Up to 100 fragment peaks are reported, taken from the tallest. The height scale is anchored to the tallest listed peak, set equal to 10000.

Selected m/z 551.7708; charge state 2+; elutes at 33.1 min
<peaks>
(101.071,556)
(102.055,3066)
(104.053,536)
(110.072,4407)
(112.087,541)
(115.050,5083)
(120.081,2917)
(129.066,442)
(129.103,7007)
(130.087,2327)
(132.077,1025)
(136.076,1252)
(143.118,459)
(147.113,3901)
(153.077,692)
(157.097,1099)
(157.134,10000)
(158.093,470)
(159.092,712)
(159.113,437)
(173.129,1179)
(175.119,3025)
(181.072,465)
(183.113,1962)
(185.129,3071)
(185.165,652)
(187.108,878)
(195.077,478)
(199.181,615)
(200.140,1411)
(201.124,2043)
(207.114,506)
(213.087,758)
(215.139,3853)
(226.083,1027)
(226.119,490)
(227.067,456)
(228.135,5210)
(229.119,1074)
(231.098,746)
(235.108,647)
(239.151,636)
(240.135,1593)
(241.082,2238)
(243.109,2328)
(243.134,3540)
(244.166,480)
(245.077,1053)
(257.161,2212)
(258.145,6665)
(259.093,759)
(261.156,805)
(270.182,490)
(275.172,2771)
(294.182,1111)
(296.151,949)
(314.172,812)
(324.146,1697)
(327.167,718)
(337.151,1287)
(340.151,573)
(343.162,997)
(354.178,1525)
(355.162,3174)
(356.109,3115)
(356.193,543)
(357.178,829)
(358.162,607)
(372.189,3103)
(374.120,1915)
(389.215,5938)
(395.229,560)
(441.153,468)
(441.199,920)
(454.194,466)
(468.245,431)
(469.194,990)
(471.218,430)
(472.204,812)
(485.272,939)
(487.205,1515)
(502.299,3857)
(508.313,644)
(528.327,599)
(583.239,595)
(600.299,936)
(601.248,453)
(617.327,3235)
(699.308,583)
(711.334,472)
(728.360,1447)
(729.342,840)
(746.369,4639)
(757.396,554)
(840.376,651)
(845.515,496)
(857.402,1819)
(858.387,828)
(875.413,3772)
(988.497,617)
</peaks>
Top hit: [Carbamyl]-ALEEDLNQK
ID confidence: 99%
Next best: -
Monoisotopic mass: 1101.5302 Da
Precursor error: -2.9 ppm
Cleavages seen: 8 of 8
From protein: Serine/threonine-protein kinase 10 (STK10, O94804)
Location: 923-931
Neutral mass: 1101.527 Da
Order taken from the database: none
Peak annotations: y1 = 147.113, y2 = 275.172, y3 = 389.215, y4 = 502.299, y5 = 617.327, y6 = 746.369, y7 = 875.413, y8 = 988.497, b1 = 115.050, b2 = 228.135, b3 = 357.178, b5 = 601.248, y1-H2O = 129.103, y1-NH3 = 130.087, y2-H2O = 257.161, y2-NH3 = 258.145, y3-NH3 = 372.189, y4-NH3 = 485.272, y5-NH3 = 600.299, y6-H2O = 728.360, y6-NH3 = 729.342, y7-H2O = 857.402, y7-NH3 = 858.387, b5-H2O = 583.239, a2 = 200.140, internal EDL-H2O = 340.151, internal DLN = 343.162, internal EED-H2O = 356.109, internal LNQ = 356.193, internal EDL = 358.162, internal EED = 374.120, internal DLNQ = 471.218, internal EDLN = 472.204, internal LEED = 487.205, immonium Q = 101.071, immonium E = 102.055

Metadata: This sample is of Homo sapiens origin. Protease: trypsin. Fragmentation method: HCD.